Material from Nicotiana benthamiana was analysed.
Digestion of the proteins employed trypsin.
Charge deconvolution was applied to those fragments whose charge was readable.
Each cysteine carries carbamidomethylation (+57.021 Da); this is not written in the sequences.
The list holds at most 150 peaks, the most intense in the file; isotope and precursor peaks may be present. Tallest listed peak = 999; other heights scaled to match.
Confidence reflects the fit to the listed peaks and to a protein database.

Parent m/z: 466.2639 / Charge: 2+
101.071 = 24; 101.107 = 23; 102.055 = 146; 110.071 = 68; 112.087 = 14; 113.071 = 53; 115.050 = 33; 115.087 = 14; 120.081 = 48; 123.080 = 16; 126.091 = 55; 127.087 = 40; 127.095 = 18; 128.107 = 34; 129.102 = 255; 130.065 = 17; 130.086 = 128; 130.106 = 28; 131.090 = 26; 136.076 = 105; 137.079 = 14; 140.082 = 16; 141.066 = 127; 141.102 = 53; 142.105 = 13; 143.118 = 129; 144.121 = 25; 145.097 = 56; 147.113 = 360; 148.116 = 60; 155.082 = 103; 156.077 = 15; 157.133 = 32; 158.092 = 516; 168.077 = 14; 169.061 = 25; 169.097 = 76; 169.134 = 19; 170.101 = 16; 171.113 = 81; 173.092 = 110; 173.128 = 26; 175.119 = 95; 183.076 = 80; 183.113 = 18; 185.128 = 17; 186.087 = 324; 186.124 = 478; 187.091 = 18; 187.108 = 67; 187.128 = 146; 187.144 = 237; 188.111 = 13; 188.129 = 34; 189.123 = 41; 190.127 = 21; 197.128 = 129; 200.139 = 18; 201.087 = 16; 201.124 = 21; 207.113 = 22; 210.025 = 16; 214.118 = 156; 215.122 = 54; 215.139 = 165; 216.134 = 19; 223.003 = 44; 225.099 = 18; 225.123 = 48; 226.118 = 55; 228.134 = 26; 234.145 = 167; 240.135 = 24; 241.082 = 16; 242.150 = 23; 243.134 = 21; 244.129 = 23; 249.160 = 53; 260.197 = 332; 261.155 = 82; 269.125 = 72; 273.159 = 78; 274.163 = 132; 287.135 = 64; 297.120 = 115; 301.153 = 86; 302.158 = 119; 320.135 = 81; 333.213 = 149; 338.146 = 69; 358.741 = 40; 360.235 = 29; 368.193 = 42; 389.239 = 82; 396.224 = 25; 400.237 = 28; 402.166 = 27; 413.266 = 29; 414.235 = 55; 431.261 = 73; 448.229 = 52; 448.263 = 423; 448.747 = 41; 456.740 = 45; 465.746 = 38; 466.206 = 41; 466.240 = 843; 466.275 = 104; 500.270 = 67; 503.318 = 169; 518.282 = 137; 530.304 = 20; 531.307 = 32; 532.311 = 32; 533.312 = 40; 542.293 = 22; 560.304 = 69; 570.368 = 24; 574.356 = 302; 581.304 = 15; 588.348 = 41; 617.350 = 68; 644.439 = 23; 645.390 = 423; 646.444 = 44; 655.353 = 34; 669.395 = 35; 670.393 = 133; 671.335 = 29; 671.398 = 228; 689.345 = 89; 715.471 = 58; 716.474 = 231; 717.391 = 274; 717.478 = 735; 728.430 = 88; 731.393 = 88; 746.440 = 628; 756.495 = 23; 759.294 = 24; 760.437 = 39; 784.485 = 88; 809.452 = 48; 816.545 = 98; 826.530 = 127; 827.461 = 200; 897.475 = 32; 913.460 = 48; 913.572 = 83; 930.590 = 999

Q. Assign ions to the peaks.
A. y1 (147.113) | y2 (234.145) | y3 (333.213) | y5 (503.318) | y6 (574.356) | y7 (645.390) | y8 (746.440) | b2 (186.087) | b3 (287.135) | y1-H2O (129.102) | y1-NH3 (130.086) | y2-H2O (216.134) | y8-H2O (728.430) | y9-H2O 2+ (400.237) | b2-H2O (168.077) | b2-NH3 (169.061) | b3-H2O (269.125) | b7-H2O (581.304) | a2 (158.092) | internal ATA-H2O (226.118) | internal AGI (242.150) | internal ATA (244.129) | internal TAAG (301.153) | immonium K (101.107) | y1-H2O isotope (130.106) | y1-NH3 isotope (131.090) | y1 isotope (148.116) | b2 isotope (187.091)

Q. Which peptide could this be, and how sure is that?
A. NATAAGIVSK
Probability: 0.99

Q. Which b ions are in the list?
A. b2 and b3.